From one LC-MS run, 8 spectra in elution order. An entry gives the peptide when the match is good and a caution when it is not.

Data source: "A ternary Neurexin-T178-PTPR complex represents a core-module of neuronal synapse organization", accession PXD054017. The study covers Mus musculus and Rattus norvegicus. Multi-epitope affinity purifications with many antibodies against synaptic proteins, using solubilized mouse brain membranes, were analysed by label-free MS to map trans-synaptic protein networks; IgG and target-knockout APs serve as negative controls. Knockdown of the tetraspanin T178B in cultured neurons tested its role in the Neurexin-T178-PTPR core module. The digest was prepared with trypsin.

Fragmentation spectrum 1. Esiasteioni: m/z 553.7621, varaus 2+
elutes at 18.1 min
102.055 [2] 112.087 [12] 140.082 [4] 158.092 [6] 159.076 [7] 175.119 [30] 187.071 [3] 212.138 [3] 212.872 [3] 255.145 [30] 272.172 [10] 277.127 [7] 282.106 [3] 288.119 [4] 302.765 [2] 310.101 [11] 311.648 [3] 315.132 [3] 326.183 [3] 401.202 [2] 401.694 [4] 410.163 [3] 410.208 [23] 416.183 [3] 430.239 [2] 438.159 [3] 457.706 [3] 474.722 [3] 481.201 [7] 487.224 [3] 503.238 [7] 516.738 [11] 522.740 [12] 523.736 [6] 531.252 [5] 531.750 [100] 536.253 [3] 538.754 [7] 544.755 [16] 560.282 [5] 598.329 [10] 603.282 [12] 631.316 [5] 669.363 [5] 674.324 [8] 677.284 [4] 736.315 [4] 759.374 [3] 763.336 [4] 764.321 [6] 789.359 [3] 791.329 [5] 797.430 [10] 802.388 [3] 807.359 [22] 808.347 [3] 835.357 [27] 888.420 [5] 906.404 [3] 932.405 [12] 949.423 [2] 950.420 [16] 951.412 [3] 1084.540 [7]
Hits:
1) TGEQAPASAPR, carrying a sodium ion in place of a proton (+21.982 Da) at an undetermined site	very likely
Ion assignments: 112.087 is imm R-NH3; 158.092 is y1-NH3; 159.076 is b2; 175.119 is y1; 255.145 is y2-NH3; 272.172 is y2; 282.106 is a3; 310.101 is b3; 326.183 is y3-NH3; 410.163 is a4; 430.239 is y4; 438.159 is b4; 474.722 is y9 2+; 503.238 is y10 2+; 544.755 is parent-H2O 2+; 598.329 is y6; 669.363 is y7; 677.284 is b7; 764.321 is b8; 797.430 is y8; 807.359 is a9; 835.357 is b9; 932.405 is b10

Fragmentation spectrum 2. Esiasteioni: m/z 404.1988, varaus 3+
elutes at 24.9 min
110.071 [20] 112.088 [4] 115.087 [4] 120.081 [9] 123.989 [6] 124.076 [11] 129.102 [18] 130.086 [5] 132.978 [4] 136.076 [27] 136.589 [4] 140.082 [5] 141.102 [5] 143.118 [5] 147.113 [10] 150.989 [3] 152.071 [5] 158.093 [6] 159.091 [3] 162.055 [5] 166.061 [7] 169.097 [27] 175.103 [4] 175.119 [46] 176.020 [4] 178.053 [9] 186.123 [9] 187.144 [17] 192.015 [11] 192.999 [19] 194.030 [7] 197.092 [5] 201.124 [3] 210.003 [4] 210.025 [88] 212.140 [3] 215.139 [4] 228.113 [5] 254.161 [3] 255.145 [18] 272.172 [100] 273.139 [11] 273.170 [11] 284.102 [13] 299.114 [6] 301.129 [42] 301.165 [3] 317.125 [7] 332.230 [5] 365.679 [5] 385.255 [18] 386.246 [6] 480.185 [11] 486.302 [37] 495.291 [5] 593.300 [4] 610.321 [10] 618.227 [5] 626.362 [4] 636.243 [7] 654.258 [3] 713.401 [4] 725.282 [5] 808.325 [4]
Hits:
1) YH[Oxidation]YSSATIPR	toss-up
Ion assignments: 110.071 is imm H; 112.088 is imm R-NH3; 136.076 is imm Y; 136.589 is y2 2+; 158.093 is y1-NH3; 175.119 is y1; 187.144 is internal TI-CO; 215.139 is internal TI; 254.161 is y2-H2O; 255.145 is y2-NH3; 272.172 is y2; 299.114 is b2-H2O; 317.125 is b2; 385.255 is y3; 480.185 is b3; 486.302 is y4; 626.362 is y6-H2O; 636.243 is b5-H2O; 654.258 is b5; 713.401 is y7-H2O; 725.282 is b6; 808.325 is b7-H2O

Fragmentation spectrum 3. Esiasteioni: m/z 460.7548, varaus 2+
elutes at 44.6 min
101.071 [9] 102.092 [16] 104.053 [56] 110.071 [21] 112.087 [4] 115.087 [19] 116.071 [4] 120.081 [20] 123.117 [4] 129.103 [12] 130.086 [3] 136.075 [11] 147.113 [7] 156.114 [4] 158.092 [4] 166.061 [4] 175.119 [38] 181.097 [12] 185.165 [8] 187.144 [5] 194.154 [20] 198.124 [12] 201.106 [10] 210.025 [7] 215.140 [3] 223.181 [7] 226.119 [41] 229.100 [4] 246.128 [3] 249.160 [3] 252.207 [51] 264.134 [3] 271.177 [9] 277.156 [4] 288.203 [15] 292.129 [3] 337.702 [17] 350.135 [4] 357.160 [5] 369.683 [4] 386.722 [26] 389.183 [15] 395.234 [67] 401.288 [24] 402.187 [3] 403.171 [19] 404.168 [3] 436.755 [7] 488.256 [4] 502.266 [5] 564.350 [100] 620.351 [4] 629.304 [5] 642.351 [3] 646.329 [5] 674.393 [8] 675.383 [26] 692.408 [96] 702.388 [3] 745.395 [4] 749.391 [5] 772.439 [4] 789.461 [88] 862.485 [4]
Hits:
1) MPQYILR	near certain
Precursor mass error: +0.1 ppm
Order taken from the database: none
Ion assignments: 101.071 is imm Q; 104.053 is imm M; 112.087 is imm R-NH3; 136.075 is imm Y; 158.092 is y1-NH3; 175.119 is y1; 198.124 is internal PQ-CO; 201.106 is a2; 226.119 is internal PQ; 229.100 is b2; 249.160 is internal YI-CO; 264.134 is internal QY-CO; 271.177 is y2-NH3; 277.156 is internal YI; 288.203 is y2; 292.129 is internal QY; 357.160 is b3; 386.722 is y6-NH3 2+; 389.183 is internal PQY; 395.234 is y6 2+; 401.288 is y3; 502.266 is internal PQYI; 564.350 is y4; 675.383 is y5-NH3; 692.408 is y5; 772.439 is y6-NH3; 789.461 is y6

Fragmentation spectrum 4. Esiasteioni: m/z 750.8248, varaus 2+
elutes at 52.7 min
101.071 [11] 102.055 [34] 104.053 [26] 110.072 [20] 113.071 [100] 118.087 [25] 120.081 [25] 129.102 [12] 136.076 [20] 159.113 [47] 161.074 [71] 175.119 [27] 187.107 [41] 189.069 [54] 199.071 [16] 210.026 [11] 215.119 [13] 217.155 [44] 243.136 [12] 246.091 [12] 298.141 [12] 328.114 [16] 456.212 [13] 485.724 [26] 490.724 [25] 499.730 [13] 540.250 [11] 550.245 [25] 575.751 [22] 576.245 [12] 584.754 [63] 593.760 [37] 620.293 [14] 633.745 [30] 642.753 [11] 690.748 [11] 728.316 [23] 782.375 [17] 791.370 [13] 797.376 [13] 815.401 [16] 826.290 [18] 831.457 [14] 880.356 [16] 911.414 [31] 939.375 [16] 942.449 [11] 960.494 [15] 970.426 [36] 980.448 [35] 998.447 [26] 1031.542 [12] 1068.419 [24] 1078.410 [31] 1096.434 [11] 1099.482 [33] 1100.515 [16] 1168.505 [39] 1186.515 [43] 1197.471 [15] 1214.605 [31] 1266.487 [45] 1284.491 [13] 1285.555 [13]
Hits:
1) GMGGS[Phospho]AERLEESVV	very likely
Precursor mass error: +1.5 ppm
Order taken from the database: G1-M2, G4-S5
Ion assignments: 102.055 is imm E; 104.053 is imm M; 118.087 is y1; 159.113 is internal SV-CO; 161.074 is a2; 187.107 is internal SV; 189.069 is b2; 217.155 is y2; 243.136 is internal LE; 246.091 is b3; 485.724 is b10-H3PO4 2+; 550.245 is b11-H3PO4 2+; 593.760 is b12-H3PO4 2+; 633.745 is b12-H2O 2+; 642.753 is b12 2+; 728.316 is b8-H3PO4; 826.290 is b8; 831.457 is y7; 939.375 is b9; 960.494 is y8; 1031.542 is y9; 1068.419 is b10; 1099.482 is b11-H3PO4; 1186.515 is b12-H3PO4; 1197.471 is b11; 1214.605 is y12-H3PO4; 1266.487 is b12-H2O; 1284.491 is b12

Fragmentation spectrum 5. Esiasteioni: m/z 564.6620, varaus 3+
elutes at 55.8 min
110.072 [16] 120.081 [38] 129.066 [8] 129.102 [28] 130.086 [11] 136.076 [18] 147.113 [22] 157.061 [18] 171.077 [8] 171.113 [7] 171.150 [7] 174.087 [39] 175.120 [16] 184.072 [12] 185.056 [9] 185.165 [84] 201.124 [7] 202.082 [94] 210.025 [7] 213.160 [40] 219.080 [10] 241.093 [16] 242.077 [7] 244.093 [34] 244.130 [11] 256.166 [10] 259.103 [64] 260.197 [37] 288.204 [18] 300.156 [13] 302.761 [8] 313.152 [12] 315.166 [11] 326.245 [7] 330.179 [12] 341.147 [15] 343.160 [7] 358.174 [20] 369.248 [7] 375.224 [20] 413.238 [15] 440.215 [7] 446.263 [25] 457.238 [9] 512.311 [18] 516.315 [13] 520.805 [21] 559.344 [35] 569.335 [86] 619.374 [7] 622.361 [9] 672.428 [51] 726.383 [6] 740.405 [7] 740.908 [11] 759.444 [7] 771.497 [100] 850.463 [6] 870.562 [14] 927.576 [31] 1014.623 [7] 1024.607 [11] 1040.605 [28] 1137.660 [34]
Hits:
1) RNYKNSGVVILADLK with an M+2 precursor	near certain
Order taken from the database: R1-N5
Ion assignments: 129.102 is y1-H2O; 130.086 is y1-NH3; 136.076 is imm Y; 147.113 is y1; 241.093 is internal NSG-H2O; 244.130 is internal SGV; 256.166 is internal GVV; 259.103 is internal NSG; 260.197 is y2; 300.156 is internal LAD; 326.245 is internal VIL; 330.179 is internal KNS; 358.174 is internal NSGV; 369.248 is internal GVVI; 375.224 is y3; 413.238 is internal ILAD; 446.263 is y4; 559.344 is y5; 672.428 is y6; 771.497 is y7; 870.562 is y8; 927.576 is y9; 1014.623 is y10

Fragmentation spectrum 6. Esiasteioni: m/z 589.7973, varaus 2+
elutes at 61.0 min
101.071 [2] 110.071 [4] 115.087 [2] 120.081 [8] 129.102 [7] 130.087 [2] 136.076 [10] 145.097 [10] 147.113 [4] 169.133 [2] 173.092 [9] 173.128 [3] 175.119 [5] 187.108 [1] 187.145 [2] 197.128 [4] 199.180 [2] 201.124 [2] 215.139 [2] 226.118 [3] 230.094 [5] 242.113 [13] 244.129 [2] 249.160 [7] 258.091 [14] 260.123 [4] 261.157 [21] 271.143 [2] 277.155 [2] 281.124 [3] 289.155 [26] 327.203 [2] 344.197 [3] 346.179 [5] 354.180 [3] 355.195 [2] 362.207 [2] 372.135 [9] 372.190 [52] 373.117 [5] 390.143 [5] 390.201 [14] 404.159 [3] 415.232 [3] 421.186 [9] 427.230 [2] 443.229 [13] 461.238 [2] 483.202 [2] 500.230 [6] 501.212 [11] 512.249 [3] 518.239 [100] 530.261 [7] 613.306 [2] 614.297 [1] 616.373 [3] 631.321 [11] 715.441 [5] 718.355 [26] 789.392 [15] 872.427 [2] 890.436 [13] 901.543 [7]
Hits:
1) [Formyl]-FITASLPC[Carbamidomethyl]NK	very likely
Precursor mass error: -0.1 ppm
Order taken from the database: F1-I2
Ion assignments: 120.081 is imm F; 129.102 is y1-H2O; 130.087 is y1-NH3; 145.097 is internal TA-CO; 147.113 is y1; 173.092 is internal TA; 173.128 is internal SL-CO; 187.145 is internal IT-CO; 197.128 is internal IT-H2O; 201.124 is internal SL; 215.139 is internal IT; 230.094 is internal PC[Carbamidomethyl]-CO; 242.113 is internal TAS-H2O; 244.129 is y2-NH3; 258.091 is internal PC[Carbamidomethyl]; 260.123 is internal TAS; 261.157 is y2; 271.143 is b2-H2O; 289.155 is b2; 362.207 is a3; 372.135 is internal PC[Carbamidomethyl]N; 372.190 is b3-H2O; 390.201 is b3; 404.159 is y3-NH3; 421.186 is y3; 443.229 is b4-H2O; 461.238 is b4; 500.230 is y4-H2O; 501.212 is y4-NH3; 518.239 is y4; 530.261 is b5-H2O; 614.297 is y5-NH3; 631.321 is y5; 718.355 is y6; 789.392 is y7; 872.427 is y8-H2O; 890.436 is y8

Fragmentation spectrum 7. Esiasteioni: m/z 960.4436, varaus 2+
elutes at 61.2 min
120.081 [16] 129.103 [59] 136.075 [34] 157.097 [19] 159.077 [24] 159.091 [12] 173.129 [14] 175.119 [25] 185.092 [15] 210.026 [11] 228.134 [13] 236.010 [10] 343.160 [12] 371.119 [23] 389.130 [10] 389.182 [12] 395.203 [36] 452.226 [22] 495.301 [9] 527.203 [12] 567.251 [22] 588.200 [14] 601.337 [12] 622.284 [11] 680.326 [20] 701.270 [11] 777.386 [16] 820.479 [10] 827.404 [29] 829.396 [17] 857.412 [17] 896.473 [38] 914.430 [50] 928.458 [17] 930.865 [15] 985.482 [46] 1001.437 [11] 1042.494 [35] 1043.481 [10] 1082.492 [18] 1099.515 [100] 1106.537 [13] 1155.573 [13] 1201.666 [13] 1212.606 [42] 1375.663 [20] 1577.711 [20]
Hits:
1) GVEGSDYINASFID[Carbamidomethyl]GYR	long shot
2) GVEGSDYINASFLD[Carbamidomethyl]GYR	long shot
Ion assignments for the first candidate: 120.081 is imm F; 129.103 is a2; 136.075 is imm Y; 157.097 is b2; 159.077 is internal AS; 175.119 is y1; 228.134 is internal IN; 343.160 is b4; 389.130 is internal EGSD; 395.203 is y3; 527.203 is b6-H2O; 567.251 is y4; 827.404 is y6; 914.430 is y7; 985.482 is y8; 1082.492 is y9-NH3; 1099.515 is y9; 1212.606 is y10; 1375.663 is y11; 1577.711 is y13

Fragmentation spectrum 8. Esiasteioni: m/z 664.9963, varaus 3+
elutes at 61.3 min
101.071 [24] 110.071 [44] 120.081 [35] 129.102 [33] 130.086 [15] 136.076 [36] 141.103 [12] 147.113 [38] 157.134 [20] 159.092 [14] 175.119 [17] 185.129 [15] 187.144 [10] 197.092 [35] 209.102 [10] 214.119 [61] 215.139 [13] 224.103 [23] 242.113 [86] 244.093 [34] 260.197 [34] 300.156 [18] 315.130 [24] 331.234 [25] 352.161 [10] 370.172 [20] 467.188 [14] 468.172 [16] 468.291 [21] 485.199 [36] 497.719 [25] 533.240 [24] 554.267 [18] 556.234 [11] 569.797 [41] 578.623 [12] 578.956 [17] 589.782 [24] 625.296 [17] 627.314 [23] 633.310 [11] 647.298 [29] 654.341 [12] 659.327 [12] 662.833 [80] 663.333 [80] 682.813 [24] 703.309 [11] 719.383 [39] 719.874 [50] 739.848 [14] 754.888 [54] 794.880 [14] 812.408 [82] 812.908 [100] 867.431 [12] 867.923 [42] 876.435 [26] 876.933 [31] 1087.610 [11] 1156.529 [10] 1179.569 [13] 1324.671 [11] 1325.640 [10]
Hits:
1) [Formyl]-NVQDAIADAEQRGEHALK	likely
Ion assignments: 101.071 is imm Q; 110.071 is imm H; 129.102 is y1-H2O; 130.086 is y1-NH3; 147.113 is y1; 157.134 is internal AI-CO; 185.129 is internal AI; 209.102 is internal HA; 214.119 is a2; 224.103 is b2-H2O; 242.113 is b2; 244.093 is internal QD; 260.197 is y2; 300.156 is internal DAI; 315.130 is internal QDA; 331.234 is y3; 352.161 is b3-H2O; 370.172 is b3; 467.188 is b4-H2O; 468.172 is b4-NH3; 468.291 is y4; 485.199 is b4; 556.234 is b5; 569.797 is y10 2+; 627.314 is y11 2+; 662.833 is y12 2+; 663.333 is y12 2+ M+1; 719.383 is y13 2+; 754.888 is y14 2+; 812.408 is y15 2+; 812.908 is y15 2+ M+1; 867.431 is y16-H2O 2+; 867.923 is y16-NH3 2+; 876.435 is y16 2+; 876.933 is y16 2+ M+1; 1324.671 is y12